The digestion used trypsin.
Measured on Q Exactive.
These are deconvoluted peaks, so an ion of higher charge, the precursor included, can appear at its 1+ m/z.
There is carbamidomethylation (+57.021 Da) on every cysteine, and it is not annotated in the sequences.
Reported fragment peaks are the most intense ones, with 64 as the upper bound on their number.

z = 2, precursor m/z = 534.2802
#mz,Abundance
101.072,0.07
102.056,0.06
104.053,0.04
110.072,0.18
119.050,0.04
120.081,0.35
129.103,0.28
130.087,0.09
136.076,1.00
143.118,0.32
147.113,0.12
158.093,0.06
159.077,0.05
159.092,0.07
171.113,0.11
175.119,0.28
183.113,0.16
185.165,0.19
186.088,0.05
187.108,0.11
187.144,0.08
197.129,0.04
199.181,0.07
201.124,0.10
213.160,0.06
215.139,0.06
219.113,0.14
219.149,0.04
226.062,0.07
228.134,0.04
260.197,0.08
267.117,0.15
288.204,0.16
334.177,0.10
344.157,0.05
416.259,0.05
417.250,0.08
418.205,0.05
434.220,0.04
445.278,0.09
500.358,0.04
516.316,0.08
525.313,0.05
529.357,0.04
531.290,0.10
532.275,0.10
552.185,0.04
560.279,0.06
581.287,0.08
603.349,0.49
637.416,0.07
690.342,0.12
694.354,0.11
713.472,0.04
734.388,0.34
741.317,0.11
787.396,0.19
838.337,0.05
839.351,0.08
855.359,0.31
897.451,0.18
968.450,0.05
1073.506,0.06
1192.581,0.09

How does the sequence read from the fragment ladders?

The precursor is at m/z 534.2802, its charge is 2+, and its neutral mass is 1066.546 Da.

y ions, from the C-terminus, starting at water plus a proton (19.018):
y1 147.113: +128.095 = K
y2 260.197: +113.084 = L/I
y4 445.278: +185.081 = a gap (could be A + N, or G + Q, in either order)
y5 516.316: +71.038 = A
y6 603.349: +87.033 = S
y7 734.388: +131.039 = M
y8 897.451: +163.063 = Y
From the last y ion up to MH+: 170.10 = a gap (could be A + V, or G + L/I, in either order)

b series, N-terminal residue first, counted from a proton (1.007):
b2 171.113: +170.106 = a gap (could be A + V, or G + L/I, in either order)
b3 334.177: +163.064 = Y

Putting the steps together: (170.106 Da)YMSA(185.081 Da)LK. This is not a full sequence. Each L may be isoleucine.

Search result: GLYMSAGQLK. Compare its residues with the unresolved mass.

GL accounts for the 170.106 gap (calc. 170.106).
GQ accounts for the 185.081 gap (calc. 185.080).
The whole peptide comes to 1066.548 Da, against 1066.546 measured.

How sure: 0.99
Ion assignments: 101.072 is immonium Q; 104.053 is immonium M; 129.103 is y1-H2O; 130.087 is y1-NH3; 136.076 is immonium Y; 143.118 is a2; 147.113 is y1; 171.113 is b2; 260.197 is y2; 334.177 is b3; 344.157 is int. SAGQ; 445.278 is y4; 516.316 is y5; 603.349 is y6; 734.388 is y7; 897.451 is y8